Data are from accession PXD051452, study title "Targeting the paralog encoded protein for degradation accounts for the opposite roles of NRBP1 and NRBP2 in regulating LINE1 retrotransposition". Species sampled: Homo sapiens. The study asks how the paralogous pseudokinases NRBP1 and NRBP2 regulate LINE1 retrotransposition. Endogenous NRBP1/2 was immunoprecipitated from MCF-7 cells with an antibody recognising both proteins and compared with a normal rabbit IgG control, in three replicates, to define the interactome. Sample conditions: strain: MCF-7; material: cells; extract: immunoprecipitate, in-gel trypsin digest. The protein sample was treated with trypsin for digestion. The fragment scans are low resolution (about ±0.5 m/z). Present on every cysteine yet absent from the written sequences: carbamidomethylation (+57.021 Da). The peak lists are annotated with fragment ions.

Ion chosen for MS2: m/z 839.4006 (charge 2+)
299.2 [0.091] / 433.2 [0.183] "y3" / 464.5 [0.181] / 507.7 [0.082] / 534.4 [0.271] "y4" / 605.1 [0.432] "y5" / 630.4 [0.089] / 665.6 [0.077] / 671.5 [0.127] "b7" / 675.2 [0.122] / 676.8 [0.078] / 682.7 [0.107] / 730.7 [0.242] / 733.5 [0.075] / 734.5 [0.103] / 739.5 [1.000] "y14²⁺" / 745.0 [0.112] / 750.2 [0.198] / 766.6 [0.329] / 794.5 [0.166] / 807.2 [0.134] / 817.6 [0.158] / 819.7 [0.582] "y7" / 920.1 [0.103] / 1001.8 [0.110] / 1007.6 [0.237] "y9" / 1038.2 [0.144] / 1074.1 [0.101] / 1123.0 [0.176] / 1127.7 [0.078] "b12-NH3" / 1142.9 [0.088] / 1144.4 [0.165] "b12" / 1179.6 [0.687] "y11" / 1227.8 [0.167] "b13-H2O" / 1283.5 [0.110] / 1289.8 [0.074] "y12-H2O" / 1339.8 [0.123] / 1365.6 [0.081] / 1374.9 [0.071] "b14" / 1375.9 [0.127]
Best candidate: LSLGQGDSTE(me)AATEER
Chance of being right: 90%
Formula: C67H112N20O30
Calculated monoisotopic mass: 1676.7853 Da
Precursor error: +0.8 ppm
Bond coverage: 8 of 15
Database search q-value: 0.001
Protein match: Protein FAM83H (FAM83H, Q6ZRV2)